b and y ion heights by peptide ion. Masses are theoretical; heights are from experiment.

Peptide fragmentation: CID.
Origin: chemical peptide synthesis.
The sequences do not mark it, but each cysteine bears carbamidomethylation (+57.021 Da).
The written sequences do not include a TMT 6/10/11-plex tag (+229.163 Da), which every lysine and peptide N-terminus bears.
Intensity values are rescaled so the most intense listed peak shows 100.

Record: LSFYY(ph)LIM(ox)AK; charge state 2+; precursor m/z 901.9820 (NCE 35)
343.2543; 25 "b(1)"
376.2757; 100 "y(1)"
430.2863; 34 "b(2)"
447.3128; 30 "y(2)"
532.2767; 2 "y(6)^2+"
577.3547; 23 "b(3)"
594.3483; 22 "y(3)"
613.8083; 12 "y(7)^2+"
687.3425; 8 "y(8)^2+"
707.4323; 18 "y(4)"
730.8585; 21 "y(9)^2+"
740.4180; 27 "b(4)"
820.5164; 96 "y(5)"
983.4477; 29 "b(5)"
1063.5460; 24 "y(6)"
1096.5317; 22 "b(6)"
1209.6158; 50 "b(7)"
1226.6094; 20 "y(7)"
1356.6512; 14 "b(8)"
1373.6777; 24 "y(8)"
1427.6884; 22 "b(9)"
1460.7098; 28 "y(9)"

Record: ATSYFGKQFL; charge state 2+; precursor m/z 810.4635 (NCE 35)
301.2073; 12 "b(1)"
402.2550; 11 "b(2)"
407.2289; 1 "y(3)"
484.7920; 1 "y(6)^2+"
489.2870; 13 "b(3)"
566.3236; 2 "y(7)^2+"
607.3527; 39 "b(7)^2+"
652.3503; 19 "b(4)"
660.3635; 2 "y(9)^2+"
671.3820; 94 "b(8)^2+"
744.9162; 100 "b(9)^2+"
764.4868; 11 "y(4)"
799.4188; 11 "b(5)"
821.5082; 24 "y(5)"
856.4402; 7 "b(6)"
968.5767; 25 "y(6)"
1131.6400; 15 "y(7)"
1213.6981; 5 "b(7)"
1218.6720; 16 "y(8)"
1319.7197; 19 "y(9)"

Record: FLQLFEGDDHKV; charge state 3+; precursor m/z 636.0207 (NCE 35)
306.7052; 29 "y(3)^2+"
364.2186; 31 "y(4)^2+"
377.2386; 10 "b(1)"
421.7321; 8 "y(5)^2+"
450.2429; 57 "y(6)^2+"
475.3441; 63 "y(2)"
490.3227; 16 "b(2)"
514.7642; 16 "y(7)^2+"
588.2983; 59 "y(8)^2+"
612.4031; 49 "y(3)"
618.3813; 100 "b(3)"
644.8404; 4 "y(9)^2+"
708.8697; 2 "y(10)^2+"
716.3589; 51 "b(10)^2+"
727.4300; 12 "y(4)"
731.4653; 65 "b(4)"
765.4117; 10 "y(11)^2+"
842.4570; 10 "y(5)"
878.5338; 27 "b(5)"
899.4784; 27 "y(6)"
1007.5764; 33 "b(6)"
1028.5210; 12 "y(7)"
1064.5978; 8 "b(7)"
1175.5895; 6 "y(8)"
1179.6248; 18 "b(8)"
1288.6735; 2 "y(9)"
1294.6517; 27 "b(9)"

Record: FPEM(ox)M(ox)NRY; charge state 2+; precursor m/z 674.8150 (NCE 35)
377.2386; 100 "b(1)"
584.2781; 50 "b(7)^2+"
599.2606; 14 "y(4)"
603.3340; 57 "b(3)"
746.2960; 29 "y(5)"
750.3694; 7 "b(4)"
972.3914; 93 "y(7)"

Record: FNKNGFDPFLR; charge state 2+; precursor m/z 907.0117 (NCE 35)
532.3242; 83 "y(4)"
641.3532; 4 "b(7)^2+"
763.4138; 1 "b(9)^2+"
819.9559; 2 "b(10)^2+"
848.5394; 1 "b(3)"
962.5824; 1 "b(4)"
965.4839; 1 "y(8)"
1166.6722; 1 "b(6)"
1281.6992; 100 "b(7)"
1436.7848; 1 "y(10)"
1638.9044; 2 "b(10)"